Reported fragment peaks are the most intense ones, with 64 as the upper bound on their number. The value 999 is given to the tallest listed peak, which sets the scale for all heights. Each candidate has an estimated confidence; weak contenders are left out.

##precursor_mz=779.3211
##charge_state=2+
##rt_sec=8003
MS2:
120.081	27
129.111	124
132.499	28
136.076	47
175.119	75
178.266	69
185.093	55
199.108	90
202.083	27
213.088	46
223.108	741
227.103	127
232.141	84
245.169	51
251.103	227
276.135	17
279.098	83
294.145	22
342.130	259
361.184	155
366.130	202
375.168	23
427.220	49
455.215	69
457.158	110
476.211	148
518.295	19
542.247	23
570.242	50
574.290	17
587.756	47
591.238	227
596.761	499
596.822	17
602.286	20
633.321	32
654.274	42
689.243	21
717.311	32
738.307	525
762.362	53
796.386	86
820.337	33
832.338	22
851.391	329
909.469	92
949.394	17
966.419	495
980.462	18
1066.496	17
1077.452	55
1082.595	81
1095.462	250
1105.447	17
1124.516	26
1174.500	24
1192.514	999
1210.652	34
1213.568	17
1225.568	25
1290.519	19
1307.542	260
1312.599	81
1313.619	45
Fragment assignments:
mz,ion
1192.514,y10
223.108,a2
738.307,y6
596.761,y10^2+
966.419,y8
851.391,y7
1307.542,y11
342.130,internal DPE
1095.462,y9
591.238,y5
251.103,b2
366.130,b3
361.184,y3
476.211,y4
227.103,internal PE
457.158,internal DPED
199.108,internal PE-CO
232.141,y2
279.098,internal YD
175.119,y1
455.215,internal PEDL
185.093,internal DP-CO
1077.452,y9-H2O
136.076,Imm-Y
587.756,y10-H2O^2+
213.088,internal DP
654.274,y11^2+
820.337,b7
717.311,internal PEDLFD
120.081,Imm-F
1174.500,y10-H2O
689.243,b6-H2O
602.286,internal PEDLF
1290.519,y11-NH3
949.394,b8-H2O
Potential peptides: {"SYDPEDLFDDEGR": 0.99}
Modifications: none | Elemental formula: C66H92N16O28 | Intensity explained: 85% | Bond coverage: 11 of 12 | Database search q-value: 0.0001 | Source protein: Probable phosphoketolase (RHE_CH03442, Q2K4N7) | Taxon: Rhizobium etli | Measured neutral mass: 1556.628 Da

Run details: The sample comes from Rhizobium etli CFN 42. Conditions of this sample: strain: CFN42; material: free-living cells; setting: free-living culture; time: 6 h growth; medium: minimal medium with ammonium chloride and succinate. The protease here was trypsin. Fragmentation: HCD; instrument: LTQ.